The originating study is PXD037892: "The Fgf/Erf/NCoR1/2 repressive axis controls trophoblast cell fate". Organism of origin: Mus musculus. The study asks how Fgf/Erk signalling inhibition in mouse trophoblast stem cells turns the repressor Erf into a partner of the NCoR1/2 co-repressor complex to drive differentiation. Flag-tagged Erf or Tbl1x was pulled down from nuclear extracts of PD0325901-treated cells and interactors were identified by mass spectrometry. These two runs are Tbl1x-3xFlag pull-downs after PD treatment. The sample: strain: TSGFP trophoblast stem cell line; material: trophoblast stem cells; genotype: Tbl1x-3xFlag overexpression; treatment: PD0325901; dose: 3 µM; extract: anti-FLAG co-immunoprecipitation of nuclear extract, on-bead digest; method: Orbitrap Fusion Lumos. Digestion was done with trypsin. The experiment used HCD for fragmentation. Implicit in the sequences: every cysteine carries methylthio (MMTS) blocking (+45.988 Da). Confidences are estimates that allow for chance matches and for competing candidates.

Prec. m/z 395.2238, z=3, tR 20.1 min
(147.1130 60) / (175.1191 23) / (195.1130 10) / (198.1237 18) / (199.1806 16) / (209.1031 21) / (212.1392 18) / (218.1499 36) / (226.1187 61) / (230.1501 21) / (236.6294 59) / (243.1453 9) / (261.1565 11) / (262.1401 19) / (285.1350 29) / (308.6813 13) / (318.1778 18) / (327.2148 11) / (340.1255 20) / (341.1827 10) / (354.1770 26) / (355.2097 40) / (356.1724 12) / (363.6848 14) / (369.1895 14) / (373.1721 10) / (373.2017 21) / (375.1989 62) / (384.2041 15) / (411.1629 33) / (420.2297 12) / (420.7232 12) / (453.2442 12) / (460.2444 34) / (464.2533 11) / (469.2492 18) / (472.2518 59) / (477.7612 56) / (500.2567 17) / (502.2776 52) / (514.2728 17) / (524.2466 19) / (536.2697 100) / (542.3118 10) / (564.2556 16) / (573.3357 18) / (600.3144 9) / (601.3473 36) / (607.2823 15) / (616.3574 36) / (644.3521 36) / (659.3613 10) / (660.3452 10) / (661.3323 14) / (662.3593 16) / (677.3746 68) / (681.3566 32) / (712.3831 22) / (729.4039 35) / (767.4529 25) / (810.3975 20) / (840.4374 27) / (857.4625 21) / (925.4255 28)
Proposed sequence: TKPQQVFHAK
P(correct): 99%
Chemical formula: C54H86N16O14 | Calculated monoisotopic mass: 1182.6509 Da | Bonds covered: 8 of 9 | From protein: Retinoic acid-induced protein 1 (Rai1, Q61818) | Order not shown by the fragments: T1-K2
Fragment annotation:
| m/z | ion |
|---|---|
| 147.1130 | y1+ |
| 212.1392 | b2-H2O+ |
| 218.1499 | y2+ |
| 230.1501 | b2+ |
| 354.1770 | int PQQ |
| 355.2097 | y3+ |
| 356.1724 | int FHA |
| 384.2041 | int VFH |
| 420.7232 | y7-NH3++ |
| 453.2442 | int PQQV |
| 469.2492 | y8-NH3++ |
| 477.7612 | y8++ |
| 502.2776 | y4+ |
| 600.3144 | int PQQVF |
| 601.3473 | y5+ |
| 712.3831 | y6-NH3+ |
| 729.4039 | y6+ |
| 840.4374 | y7-NH3+ |
| 857.4625 | y7+ |
Looks chimeric with: IGRPGYK (2+, m/z 395.73): b3+ 327.2148, y4+ 464.2533, b6+ 644.3521, y6+ 677.3746